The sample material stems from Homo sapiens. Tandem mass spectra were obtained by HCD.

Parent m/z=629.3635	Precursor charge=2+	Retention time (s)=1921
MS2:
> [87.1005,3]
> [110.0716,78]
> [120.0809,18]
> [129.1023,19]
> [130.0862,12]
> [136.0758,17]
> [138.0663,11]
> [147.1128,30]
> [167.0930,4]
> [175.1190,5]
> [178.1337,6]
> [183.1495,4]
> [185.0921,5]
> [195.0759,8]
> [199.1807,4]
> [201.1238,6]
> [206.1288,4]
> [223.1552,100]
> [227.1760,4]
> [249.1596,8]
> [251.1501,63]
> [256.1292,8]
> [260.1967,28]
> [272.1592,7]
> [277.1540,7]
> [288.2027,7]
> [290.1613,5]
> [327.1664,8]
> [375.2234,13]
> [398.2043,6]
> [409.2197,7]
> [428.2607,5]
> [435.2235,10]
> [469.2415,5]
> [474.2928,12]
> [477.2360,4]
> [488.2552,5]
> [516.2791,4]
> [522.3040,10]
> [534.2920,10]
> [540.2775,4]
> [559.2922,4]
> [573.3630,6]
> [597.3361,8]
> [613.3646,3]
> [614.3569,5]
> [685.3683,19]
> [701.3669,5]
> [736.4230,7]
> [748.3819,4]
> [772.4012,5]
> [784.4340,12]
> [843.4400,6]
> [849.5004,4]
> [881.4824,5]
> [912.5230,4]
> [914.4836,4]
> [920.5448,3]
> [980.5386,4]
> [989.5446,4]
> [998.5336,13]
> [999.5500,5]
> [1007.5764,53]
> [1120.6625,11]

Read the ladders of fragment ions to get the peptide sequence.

Precursor m/z 629.3635, charge 2+, neutral mass 1256.712 Da.

y ions, from the C-terminus, starting at water plus a proton (19.018):
y1 147.1128: +128.0950 = K
y2 260.1967: +113.0839 = L/I
y3 375.2234: +115.0267 = D
y4 474.2928: +99.0694 = V
y5 573.3630: +99.0702 = V
y6 736.4230: +163.0600 = Y
y7 849.5004: +113.0774 = L/I
y8 920.5448: +71.0444 = A
y9 1007.5764: +87.0316 = S
y10 1120.6625: +113.0861 = L/I
From the last y ion up to MH+: 137.06 = H

b series from the N-terminal end, starting value H+ (1.007):
b2 251.1501: +250.1428 = a mass that would fit H + L/I
b4 409.2197: +158.0696 = a mass that would fit A + S, or G + T
b5 522.3040: +113.0843 = L/I
b6 685.3683: +163.0643 = Y
b7 784.4340: +99.0657 = V
b9 998.5336: +214.0996 = a mass that would fit D + V
From the last b ion to the whole peptide (MH+, less water): 241.18 = a mass that would fit K + L/I

With a calculated mass of 1256.713 Da, HISALYVVDLK is the matched peptide. The masses do not tell L from I, so that choice is not read from the ladders.

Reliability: 0.99
Fragment matches:
ion	m/z
immonium H	110.07
y1-H2O+	129.10
y1-NH3+	130.09
immonium Y	136.08
y1+	147.11
int. IS	201.12
a2+	223.16
int. LY-CO	249.16
b2+	251.15
y2+	260.20
int. ISA	272.16
int. LY	277.15
y3+	375.22
b4+	409.22
int. SALY	435.22
y4+	474.29
int. YVVD	477.24
b5+	522.30
y5+	573.36
b6+	685.37
y6+	736.42
b7+	784.43
y7+	849.50
y8+	920.54
b9+	998.53
y9+	1007.58
y10+	1120.66